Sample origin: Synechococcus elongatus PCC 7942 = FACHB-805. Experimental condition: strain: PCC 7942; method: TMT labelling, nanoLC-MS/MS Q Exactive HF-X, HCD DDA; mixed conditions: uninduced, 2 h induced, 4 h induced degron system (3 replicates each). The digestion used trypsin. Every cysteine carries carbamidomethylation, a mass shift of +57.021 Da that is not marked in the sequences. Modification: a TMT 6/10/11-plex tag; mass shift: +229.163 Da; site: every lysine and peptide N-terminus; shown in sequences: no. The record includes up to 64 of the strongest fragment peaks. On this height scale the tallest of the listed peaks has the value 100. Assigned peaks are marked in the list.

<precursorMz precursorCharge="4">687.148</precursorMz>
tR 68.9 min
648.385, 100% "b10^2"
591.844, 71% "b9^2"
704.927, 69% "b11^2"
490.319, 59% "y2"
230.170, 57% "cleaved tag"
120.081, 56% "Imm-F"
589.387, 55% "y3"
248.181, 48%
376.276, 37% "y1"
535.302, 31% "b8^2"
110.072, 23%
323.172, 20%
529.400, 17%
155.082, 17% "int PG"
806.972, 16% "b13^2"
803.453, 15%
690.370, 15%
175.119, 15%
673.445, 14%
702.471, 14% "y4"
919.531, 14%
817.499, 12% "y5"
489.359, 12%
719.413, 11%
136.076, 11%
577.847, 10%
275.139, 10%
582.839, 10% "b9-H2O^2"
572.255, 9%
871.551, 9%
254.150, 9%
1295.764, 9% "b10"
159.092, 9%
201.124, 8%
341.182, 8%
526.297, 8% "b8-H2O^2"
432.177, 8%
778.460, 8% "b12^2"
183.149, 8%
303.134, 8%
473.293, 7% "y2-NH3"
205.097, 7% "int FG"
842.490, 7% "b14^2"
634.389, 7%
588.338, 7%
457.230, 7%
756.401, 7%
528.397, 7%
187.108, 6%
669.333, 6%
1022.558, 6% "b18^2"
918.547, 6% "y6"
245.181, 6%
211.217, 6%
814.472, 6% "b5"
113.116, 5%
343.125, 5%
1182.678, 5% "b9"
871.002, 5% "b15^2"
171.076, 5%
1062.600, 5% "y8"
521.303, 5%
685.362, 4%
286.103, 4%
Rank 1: RTQAQPGTLLLFGAGSTDIVNK (confident, 99%)
Formula: C116[13C]8H207N31[15N]2O36 | Monoisotopic mass: 2744.5591 Da | Bond coverage: 15 of 21 | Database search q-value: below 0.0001 | Residues whose order the peaks leave open: R1-Q5, P6-T8